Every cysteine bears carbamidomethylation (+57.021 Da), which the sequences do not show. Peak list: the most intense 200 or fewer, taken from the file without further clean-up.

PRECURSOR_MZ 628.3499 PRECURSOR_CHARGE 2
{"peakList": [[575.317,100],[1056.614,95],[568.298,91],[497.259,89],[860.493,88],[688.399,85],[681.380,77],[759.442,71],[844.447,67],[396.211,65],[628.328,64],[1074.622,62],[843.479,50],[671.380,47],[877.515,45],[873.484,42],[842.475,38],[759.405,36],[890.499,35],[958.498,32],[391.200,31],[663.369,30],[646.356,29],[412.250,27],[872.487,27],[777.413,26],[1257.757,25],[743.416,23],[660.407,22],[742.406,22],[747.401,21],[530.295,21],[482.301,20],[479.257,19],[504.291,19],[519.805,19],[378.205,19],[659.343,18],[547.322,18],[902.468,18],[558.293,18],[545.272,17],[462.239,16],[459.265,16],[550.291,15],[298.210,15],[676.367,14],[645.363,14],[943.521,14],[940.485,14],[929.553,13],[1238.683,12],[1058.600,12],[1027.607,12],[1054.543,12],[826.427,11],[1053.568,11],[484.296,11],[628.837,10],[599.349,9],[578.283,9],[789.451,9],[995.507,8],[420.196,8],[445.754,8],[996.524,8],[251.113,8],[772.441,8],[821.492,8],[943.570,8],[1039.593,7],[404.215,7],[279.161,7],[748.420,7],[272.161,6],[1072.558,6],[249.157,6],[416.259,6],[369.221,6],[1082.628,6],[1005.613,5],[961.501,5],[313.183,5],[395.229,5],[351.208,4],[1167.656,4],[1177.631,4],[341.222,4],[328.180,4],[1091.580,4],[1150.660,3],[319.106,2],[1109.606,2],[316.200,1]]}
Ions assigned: 396.211 -> y2, 497.259 -> y3, 568.298 -> y4, 681.380 -> y5, 844.447 -> y6, 958.498 -> y7, 298.210 -> b3, 412.250 -> b4, 575.317 -> b5, 688.399 -> b6, 759.442 -> b7, 860.493 -> b8, 1074.622 -> b9, 479.257 -> y3-H2O, 550.291 -> y4-H2O, 663.369 -> y5-H2O, 826.427 -> y6-H2O, 940.485 -> y7-H2O, 1053.568 -> y8-H2O, 1054.543 -> y8-NH3, 395.229 -> b4-NH3, 558.293 -> b5-NH3, 671.380 -> b6-NH3, 742.406 -> b7-NH3, 842.475 -> b8-H2O, 1056.614 -> b9-H2O, 547.322 -> a5, 660.407 -> a6
Top candidate: AILNYIATK(hib)Y
Confidence in the match: 90%
Mods: hydroxyisobutyrylation on K9
Molecular formula: C60H94N12O17
Monoisotopic mass: 1254.6860 Da
Precursor mass error: -0.6 ppm
Matched intensity: 57%
Backbone bonds with an ion: 7 of 9
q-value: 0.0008
Neutral mass: 1254.685 Da

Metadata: Species of origin: Mus musculus. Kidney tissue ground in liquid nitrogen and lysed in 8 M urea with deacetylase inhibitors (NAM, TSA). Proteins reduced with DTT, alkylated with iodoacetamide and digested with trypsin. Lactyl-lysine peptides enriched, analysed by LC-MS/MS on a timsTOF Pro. Recorded for this sample: material: kidney. The digest was prepared with trypsin. Source instrument: timsTOF Pro. Peaks come from MaxQuant's processed lists, in which most multiply charged fragments are given as 1+.